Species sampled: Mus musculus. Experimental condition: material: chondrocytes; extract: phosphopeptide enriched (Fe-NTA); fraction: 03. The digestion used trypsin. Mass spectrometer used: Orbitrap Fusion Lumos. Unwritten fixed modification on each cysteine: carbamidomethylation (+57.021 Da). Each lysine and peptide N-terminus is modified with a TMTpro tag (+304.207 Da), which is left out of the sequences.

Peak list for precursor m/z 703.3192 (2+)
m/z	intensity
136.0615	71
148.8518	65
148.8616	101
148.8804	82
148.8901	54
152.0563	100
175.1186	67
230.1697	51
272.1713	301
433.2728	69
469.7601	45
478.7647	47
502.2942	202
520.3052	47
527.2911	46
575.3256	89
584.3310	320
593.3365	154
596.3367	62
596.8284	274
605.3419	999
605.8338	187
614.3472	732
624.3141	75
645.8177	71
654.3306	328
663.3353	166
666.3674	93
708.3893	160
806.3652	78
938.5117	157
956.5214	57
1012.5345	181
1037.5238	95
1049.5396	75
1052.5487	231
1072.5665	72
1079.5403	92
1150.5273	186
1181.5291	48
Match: QS(ph)PRNS(ph)PR (confidence 99%)
Elemental formula: C45[13C]7H91N17[15N]2O22P2; Calculated monoisotopic mass: 1404.6237 Da; Precursor error: +0.1 ppm; Backbone bonds with an ion: 4 of 7; Protein match: SLAIN motif-containing protein 2 (Slain2, Q8CI08); Location: 357-364
Peak labels:
136.0615	71	none
148.8518	65	none
148.8616	101	none
148.8804	82	none
148.8901	54	none
152.0563	100	none
175.1186	67	y1
230.1697	51	none
272.1713	301	y2
433.2728	69	b1
469.7601	45	none
478.7647	47	none
502.2942	202	b2-H3PO4
520.3052	47	none
527.2911	46	none
575.3256	89	none
584.3310	320	none
593.3365	154	none
596.3367	62	none
596.8284	274	none
605.3419	999	none
605.8338	187	none
614.3472	732	none
624.3141	75	none
645.8177	71	none
654.3306	328	precursor-H3PO4++
663.3353	166	none
666.3674	93	none
708.3893	160	y6-H3PO4
806.3652	78	y6
938.5117	157	none
956.5214	57	none
1012.5345	181	none
1037.5238	95	none
1049.5396	75	none
1052.5487	231	none
1072.5665	72	none
1079.5403	92	none
1150.5273	186	none
1181.5291	48	none